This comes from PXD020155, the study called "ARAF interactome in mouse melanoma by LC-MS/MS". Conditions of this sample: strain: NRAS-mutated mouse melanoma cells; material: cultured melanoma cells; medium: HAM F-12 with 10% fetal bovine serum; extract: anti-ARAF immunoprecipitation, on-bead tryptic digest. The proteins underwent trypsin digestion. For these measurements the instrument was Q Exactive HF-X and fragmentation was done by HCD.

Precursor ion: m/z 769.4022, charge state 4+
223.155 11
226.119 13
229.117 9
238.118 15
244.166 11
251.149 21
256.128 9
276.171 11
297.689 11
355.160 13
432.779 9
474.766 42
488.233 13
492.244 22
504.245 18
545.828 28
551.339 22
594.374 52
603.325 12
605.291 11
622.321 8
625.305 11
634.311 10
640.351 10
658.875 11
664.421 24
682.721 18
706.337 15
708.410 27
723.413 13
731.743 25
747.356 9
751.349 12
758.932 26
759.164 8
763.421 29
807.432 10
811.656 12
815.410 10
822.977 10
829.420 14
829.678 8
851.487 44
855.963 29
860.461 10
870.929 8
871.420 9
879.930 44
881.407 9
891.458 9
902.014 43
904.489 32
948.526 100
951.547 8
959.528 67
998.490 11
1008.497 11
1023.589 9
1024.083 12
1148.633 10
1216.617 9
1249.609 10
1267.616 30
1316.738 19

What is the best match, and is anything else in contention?
1. HLEELEEKSATPPPAEPASLPQEPPKPR (confidence 99%)

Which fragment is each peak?
a2 223.155 | int PQ 226.119 | int PAS-18 238.118 | b2 251.149 | int PAS 256.128 | y5^2 297.689 | int PQE 355.160 | y8^2 474.766 | int PPPAE 492.244 | y5 594.374 | y17^3 603.325 | b5 622.321 | b11-18^2 625.305 | b11^2 634.311 | y12^2 658.875 | y6 723.413 | b6 751.349 | y15^2 807.432 | b15^2 815.410 | y16^2 855.963 | b16-18^2 870.929 | b16-17^2 871.420 | b16^2 879.930 | y17^2 904.489 | y8 948.526 | b19-18^2 998.490 | b8 1008.497 | y10 1148.633 | b11-18 1249.609 | b11 1267.616 | y12 1316.738

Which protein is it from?
Ras GTPase-activating protein-binding protein 2 (G3bp2, Q3U931), residues 217 to 244.